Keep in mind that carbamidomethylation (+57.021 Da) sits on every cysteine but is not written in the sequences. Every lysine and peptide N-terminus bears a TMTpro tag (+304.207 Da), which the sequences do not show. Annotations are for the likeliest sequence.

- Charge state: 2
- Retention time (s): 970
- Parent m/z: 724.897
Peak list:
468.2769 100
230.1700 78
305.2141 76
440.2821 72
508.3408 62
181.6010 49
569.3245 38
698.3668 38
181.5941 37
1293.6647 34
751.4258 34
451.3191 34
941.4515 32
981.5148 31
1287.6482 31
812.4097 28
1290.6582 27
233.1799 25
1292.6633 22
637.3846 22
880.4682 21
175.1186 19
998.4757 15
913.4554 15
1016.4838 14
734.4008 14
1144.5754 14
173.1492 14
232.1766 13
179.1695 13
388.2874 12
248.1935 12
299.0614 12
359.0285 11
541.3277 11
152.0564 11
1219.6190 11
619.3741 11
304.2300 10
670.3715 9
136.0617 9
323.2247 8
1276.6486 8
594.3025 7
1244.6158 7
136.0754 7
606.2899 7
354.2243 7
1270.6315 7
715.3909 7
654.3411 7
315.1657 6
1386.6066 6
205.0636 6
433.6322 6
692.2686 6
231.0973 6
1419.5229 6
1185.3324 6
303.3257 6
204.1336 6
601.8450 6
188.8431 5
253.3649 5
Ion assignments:
  451.3191 y1 +K
  508.3408 y2 +G
  637.3846 y3 +E
  751.4258 y4 +N
  880.4682 y5 +E
  981.5148 y6 +T
  468.2769 b1 +Y
  569.3245 b2 +T
  698.3668 b3 +E
  812.4097 b4 +N
  941.4515 b5 +E
  998.4757 b6 +G
  619.3741 y3-H2O
  734.4008 y4-NH3
  440.2821 a1
  541.3277 a2
  670.3715 a3
  913.4554 a5
  231.0973 int TE
  136.0754 immonium Y
  305.2141 cleaved tag
What it could be:
* YTENEGK | firm
Modifications: only the fixed ones
Chemical formula: C51[13C]14H103N11[15N]4O21
Bonds covered: 6 of 6
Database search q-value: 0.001
Source protein: Heat shock 70 kDa protein 4 (Hspa4, Q61316)
Species: Mus musculus
Observed mass: 1447.779 Da
Residues the ladder does not order: none

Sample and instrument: The sample under study is from Mus musculus. Sample conditions: material: liver; mixed channels: liver from 8 mouse strains (129S1/SvImJ, A/J, C57BL/6J, CAST/EiJ, NOD/ShiLtJ, NZO/HlLtJ, PWK/PhJ, WSB/EiJ). The enzyme used for digestion was trypsin. The mass spectrometer used was Orbitrap Eclipse, with HCD as the fragmentation method.